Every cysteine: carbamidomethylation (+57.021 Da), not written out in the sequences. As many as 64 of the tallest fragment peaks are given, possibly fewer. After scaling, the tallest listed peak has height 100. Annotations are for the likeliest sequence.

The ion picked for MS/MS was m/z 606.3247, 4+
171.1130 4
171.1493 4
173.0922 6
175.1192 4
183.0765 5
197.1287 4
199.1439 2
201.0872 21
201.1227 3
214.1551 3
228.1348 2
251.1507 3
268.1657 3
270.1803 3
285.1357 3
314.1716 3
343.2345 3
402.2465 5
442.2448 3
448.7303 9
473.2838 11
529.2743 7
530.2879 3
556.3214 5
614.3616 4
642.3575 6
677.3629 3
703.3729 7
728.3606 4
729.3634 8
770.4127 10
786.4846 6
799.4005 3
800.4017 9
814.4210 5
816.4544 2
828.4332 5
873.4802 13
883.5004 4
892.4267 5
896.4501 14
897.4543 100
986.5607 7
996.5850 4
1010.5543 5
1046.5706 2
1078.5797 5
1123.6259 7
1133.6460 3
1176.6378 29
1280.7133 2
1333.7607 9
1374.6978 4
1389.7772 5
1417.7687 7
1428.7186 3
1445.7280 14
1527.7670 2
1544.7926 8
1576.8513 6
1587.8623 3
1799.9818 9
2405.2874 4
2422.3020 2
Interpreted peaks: 175.1192 (y1 +R), 402.2465 (y3 +NI), 473.2838 (y4 +A), 892.4267 (y8), 442.2448 (b4), 529.2743 (b5 +S), 642.3575 (b6 +I), 770.4127 (b7 +Q), 883.5004 (b8 +L), 996.5850 (b9 +L), 1133.6460 (b10 +H), 1280.7133 (b11 +F), 1417.7687 (b12 +H), 556.3214 (y5-CH4SO), 828.4332 (y8-CH4SO), 1078.5797 (y10-CH4SO), 614.3616 (a6), 1389.7772 (a12)
Rank 1: GRLDSIQLLHFHLGSQM[Oxidation]ANIR 99%
Calculated mass: 2421.2699 Da
Share of listed intensity explained: 20%
Bond coverage: 13 of 20
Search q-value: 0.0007
Order not shown by the fragments: G1-D4, G14-M17, N19-I20

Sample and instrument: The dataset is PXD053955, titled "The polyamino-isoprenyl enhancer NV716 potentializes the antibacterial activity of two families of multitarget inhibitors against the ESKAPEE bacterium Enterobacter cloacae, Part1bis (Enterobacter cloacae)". The sample was prepared from Enterobacter cloacae. Sample details: strain: ATCC 23355; material: cell lysate; extract: streptavidin enrichment of click-labelled proteins. Proteins were subjected to digestion with trypsin. Instrument for these spectra: Q Exactive Plus. Note that fragments of known charge are reported as if singly charged.